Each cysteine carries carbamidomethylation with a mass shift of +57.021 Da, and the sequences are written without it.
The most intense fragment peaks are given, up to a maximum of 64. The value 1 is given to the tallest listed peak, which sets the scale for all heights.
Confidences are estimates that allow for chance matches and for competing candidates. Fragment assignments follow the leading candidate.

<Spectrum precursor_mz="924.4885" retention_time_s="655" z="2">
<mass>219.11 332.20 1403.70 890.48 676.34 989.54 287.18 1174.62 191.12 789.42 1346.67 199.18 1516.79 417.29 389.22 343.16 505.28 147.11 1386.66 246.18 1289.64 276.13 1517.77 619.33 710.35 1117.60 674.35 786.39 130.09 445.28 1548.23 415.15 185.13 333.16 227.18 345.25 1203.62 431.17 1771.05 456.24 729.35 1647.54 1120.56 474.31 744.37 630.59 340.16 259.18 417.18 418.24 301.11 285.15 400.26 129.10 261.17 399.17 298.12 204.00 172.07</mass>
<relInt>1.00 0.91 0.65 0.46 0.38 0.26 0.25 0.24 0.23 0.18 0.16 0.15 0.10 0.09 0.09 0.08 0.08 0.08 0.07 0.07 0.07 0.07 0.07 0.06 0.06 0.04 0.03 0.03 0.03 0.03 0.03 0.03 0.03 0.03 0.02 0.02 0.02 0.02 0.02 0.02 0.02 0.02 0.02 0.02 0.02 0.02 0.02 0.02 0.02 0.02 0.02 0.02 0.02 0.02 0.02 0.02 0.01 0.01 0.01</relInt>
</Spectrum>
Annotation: y1 +K at 147.11 | y2 +V at 246.18 | y3 +V at 345.25 | y4 +C at 505.28 | y5 +N at 619.33 | y6 +G at 676.34 | y7 +L at 789.42 | y8 +T at 890.48 | y9 +V at 989.54 | y10 +Q at 1117.60 | y11 +G at 1174.62 | y12 +D at 1289.64 | y13 +G at 1346.67 | y14 +G at 1403.70 | y15 +I at 1516.79 | b2 +FA at 219.11 | b3 +L at 332.20 | b4 +I at 445.28 | b7 +GGD at 674.35 | y1-H2O at 129.10 | y1-NH3 at 130.09 | y14-NH3 at 1386.66 | a2 at 191.12 | a4 at 417.29 | internal GN at 172.07 | internal AL at 185.13 | internal LI-CO at 199.18 | internal LI at 227.18 | internal GQV at 285.15 | internal DGQ at 301.11 | internal IGGD at 343.16 | internal GNCV at 431.17
Putative IDs:
* FALIGGDGQVTLGNCVVK, 99%
PTMs: only the fixed ones; Error: +0.7 ppm; Matched intensity: 85%; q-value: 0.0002; Protein: ATP-dependent protease subunit HslV (hslV, O25253); Taxon: Helicobacter pylori; Precursor neutral mass: 1846.962 Da; Stretches of unproven order: F1-A2

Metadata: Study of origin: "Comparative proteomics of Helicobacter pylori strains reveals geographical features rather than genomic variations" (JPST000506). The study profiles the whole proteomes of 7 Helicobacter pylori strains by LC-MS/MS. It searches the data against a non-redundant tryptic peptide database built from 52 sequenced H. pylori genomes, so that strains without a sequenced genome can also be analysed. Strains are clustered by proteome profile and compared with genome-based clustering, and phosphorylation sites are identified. Recorded for this sample: organism: Helicobacter pylori. Digestion protease: trypsin.